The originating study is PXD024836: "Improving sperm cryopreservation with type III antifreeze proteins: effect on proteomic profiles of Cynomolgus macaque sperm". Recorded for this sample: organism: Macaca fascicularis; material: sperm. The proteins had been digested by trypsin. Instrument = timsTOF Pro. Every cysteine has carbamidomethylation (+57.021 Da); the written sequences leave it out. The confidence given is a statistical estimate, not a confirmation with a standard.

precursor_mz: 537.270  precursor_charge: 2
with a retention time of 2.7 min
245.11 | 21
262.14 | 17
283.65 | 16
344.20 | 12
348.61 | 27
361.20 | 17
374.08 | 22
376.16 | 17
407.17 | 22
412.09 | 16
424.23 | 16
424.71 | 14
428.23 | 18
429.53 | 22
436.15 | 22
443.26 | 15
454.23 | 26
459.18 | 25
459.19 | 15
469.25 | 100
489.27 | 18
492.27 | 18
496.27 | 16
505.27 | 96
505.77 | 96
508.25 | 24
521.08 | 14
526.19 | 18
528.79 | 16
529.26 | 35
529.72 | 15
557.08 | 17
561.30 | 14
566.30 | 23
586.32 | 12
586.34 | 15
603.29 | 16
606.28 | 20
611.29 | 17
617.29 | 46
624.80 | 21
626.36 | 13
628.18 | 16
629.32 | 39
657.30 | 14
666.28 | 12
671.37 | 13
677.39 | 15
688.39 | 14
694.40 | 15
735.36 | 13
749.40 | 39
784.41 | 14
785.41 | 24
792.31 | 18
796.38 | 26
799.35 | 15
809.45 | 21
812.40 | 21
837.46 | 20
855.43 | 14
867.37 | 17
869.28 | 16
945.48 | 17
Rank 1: RPSQPM[+15.9949]VDK, probability 0.60
Peak labels:
- 262.14: y2
- 361.20: y3
- 508.25: y4
- 469.25: b4
- 566.30: b5
- 283.65: b5^2+
- 812.40: b7
- 245.11: y2-NH3
- 784.41: a7